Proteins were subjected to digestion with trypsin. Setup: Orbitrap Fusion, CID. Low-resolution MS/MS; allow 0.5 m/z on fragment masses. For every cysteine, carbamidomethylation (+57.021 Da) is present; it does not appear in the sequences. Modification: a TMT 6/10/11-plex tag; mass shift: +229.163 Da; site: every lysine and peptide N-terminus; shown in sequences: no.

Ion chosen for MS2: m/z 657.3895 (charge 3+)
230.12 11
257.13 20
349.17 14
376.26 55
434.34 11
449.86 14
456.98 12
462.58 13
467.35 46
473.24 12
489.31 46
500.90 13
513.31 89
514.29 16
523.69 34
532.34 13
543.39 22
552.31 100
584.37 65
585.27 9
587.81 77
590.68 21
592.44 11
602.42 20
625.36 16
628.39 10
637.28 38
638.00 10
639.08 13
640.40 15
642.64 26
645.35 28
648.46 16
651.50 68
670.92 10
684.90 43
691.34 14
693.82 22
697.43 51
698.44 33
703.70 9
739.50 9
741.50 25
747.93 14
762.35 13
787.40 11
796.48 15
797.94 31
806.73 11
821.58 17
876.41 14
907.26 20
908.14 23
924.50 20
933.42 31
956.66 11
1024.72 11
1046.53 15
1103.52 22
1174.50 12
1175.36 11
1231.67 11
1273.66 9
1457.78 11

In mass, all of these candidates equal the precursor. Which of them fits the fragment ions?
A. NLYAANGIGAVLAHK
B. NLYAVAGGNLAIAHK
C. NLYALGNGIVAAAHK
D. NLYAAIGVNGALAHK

A
Matches among the b and y ions: 22 for A, 13 for B, 9 for C and 13 for D.

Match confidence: 99%
Peak annotations: 257.13: y2(2+), 349.17: y4(2+), 376.26: y1, 434.34: y6(2+), 467.35: b7(2+), 513.31: y2, 514.29: y2 isotope, 523.69: b8(2+), 543.39: b9-H2O(2+) or y14(3+), 552.31: b9(2+), 584.37: y3, 585.27: y3 isotope, 587.81: b10(2+), 592.44: a3, 602.42: b3-H2O, 628.39: b11-H2O(2+), 637.28: b11(2+), 640.40: y11(2+), 651.50: precursor-H2O(3+), 684.90: b12-H2O(2+), 691.34: b4, 693.82: b12(2+), 697.43: y4, 762.35: b5, 796.48: y5, 797.94: b14(2+), 876.41: b6, 924.50: y7, 933.42: b7, 1046.53: b8, 1103.52: b9, 1174.50: b10, 1175.36: b10 isotope, 1273.66: b11, 1457.78: b13